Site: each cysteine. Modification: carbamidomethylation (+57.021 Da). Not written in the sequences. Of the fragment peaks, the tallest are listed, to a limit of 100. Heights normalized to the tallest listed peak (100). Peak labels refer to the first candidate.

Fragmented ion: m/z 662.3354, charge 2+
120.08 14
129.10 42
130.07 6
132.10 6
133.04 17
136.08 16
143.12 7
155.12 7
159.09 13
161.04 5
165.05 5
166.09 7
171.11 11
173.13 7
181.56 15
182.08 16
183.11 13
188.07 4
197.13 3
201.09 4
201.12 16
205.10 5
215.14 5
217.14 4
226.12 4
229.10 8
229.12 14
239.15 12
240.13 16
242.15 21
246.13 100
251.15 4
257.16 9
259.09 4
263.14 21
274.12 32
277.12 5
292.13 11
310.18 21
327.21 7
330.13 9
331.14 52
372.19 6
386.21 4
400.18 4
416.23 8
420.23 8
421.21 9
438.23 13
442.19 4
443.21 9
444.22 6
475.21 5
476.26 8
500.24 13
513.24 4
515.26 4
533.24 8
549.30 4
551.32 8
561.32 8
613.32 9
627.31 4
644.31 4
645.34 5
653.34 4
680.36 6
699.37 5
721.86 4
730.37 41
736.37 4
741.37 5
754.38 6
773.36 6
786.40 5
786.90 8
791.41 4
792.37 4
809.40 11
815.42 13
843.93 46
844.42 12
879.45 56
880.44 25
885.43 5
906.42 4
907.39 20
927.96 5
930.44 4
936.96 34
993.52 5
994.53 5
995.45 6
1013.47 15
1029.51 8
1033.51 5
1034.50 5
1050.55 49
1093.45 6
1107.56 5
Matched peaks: [(182.08, "y1 +Y"), (310.18, "y2 +K"), (438.23, "y3 +Q"), (551.32, "y4 +I"), (680.36, "y5 +E"), (809.40, "y6 +E"), (880.44, "y7 +A"), (993.52, "y8 +L"), (1050.55, "y9 +G"), (274.12, "b2 +CL"), (331.14, "b3 +G"), (444.22, "b4 +L"), (515.26, "b5 +A"), (644.31, "b6 +E"), (773.36, "b7 +E"), (420.23, "y3-H2O"), (421.21, "y3-NH3"), (792.37, "y6-NH3"), (1033.51, "y9-NH3"), (133.04, "a1"), (246.13, "a2"), (416.23, "a4"), (242.15, "GLA internal"), (330.13, "AEE internal"), (443.21, "LAEE internal"), (500.24, "EEIQ internal"), (136.08, "imm Y"), (994.53, "y8 iso1")]
Interpretation: CLGLAEEIQKY [0.99]
Chemical formula: C58H94N14O19S
Calculated monoisotopic mass: 1322.6540 Da
Mass error: +1.7 ppm
Explained intensity: 40%
Bonds covered: 9 of 10
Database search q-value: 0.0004
From protein: Biliverdin reductase A (BLVRA, P53004)
Location: 281-291
Protein's organism: Homo sapiens
Specificity: one end was not made by the enzyme

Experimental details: Sample organism: Homo sapiens. Protease: chymotrypsin. Fragment spectra were generated by HCD and measured on Orbitrap Eclipse.